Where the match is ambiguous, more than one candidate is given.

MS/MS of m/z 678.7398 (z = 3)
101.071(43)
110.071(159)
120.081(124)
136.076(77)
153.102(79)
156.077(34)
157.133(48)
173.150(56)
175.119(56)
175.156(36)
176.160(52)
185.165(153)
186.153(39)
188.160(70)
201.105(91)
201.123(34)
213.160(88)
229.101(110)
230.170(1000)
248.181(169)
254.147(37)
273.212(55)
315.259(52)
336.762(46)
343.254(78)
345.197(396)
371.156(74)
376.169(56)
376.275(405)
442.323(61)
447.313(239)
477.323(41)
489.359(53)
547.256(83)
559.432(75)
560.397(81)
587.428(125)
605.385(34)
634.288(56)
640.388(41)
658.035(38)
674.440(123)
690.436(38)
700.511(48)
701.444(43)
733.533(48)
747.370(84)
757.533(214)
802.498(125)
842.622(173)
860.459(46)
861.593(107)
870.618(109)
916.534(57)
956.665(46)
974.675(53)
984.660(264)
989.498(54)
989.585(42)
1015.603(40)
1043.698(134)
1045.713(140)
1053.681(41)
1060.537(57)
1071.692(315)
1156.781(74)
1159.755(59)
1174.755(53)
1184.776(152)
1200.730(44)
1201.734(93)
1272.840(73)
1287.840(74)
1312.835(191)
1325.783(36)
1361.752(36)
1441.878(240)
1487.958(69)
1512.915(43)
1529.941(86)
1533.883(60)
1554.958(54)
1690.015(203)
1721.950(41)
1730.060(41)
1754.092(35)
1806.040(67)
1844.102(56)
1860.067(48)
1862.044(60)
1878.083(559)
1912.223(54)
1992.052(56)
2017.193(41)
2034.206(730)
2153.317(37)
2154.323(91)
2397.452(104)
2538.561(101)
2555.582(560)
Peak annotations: 376.275 (y1 +K[TMT6plex]) | 733.533 (y2 +K[TMT6plex]) | 861.593 (y3 +Q) | 974.675 (y4 +I) | 1045.713 (y5 +A) | 1174.755 (y6 +E) | 1287.840 (y7 +L) | 1487.958 (y9 +SI) | 1690.015 (y11 +SD) | 345.197 (b1 +[TMT6plex]-N[Deamidated]) | 547.256 (b3 +SD) | 634.288 (b4 +S) | 747.370 (b5 +I) | 860.459 (b6 +L) | 989.498 (b7 +E) | 1060.537 (b8 +A) | 956.665 (y4-H2O) | 2034.206 (p) | 101.071 (imm. Q) | 230.170 (intact tag)
Shortlist:
1. [TMT6plex]-N[Deamidated]SDSILEAIQK[TMT6plex]K[TMT6plex] - 0.99
Mods: a TMT 6/10/11-plex tag on the N-terminus, deamidation on N1, a TMT 6/10/11-plex tag on K11 and a TMT 6/10/11-plex tag on K12; Formula: C81[13C]12H159N18[15N]3O28; Precursor mass error: -0.1 ppm; Bond coverage: 10 of 11; Source protein: NADH dehydrogenase [ubiquinone] flavoprotein 2, mitochondrial (NDUFV2, P19404); Residues: 144-155; Protein's organism: Homo sapiens; Order taken from the database: S2-D3

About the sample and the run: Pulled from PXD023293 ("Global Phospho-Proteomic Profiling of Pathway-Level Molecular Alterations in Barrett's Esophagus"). The specimen is from Homo sapiens. Conditions of this sample: material: esophageal biopsy; multiplexed: Barrett's esophagus, paired adjacent normal and non-Barrett's control biopsies. Enzyme used for proteolysis: trypsin. Data were collected on Q Exactive HF-X. Where isotope peaks gave a fragment's charge, it was converted to its singly charged m/z.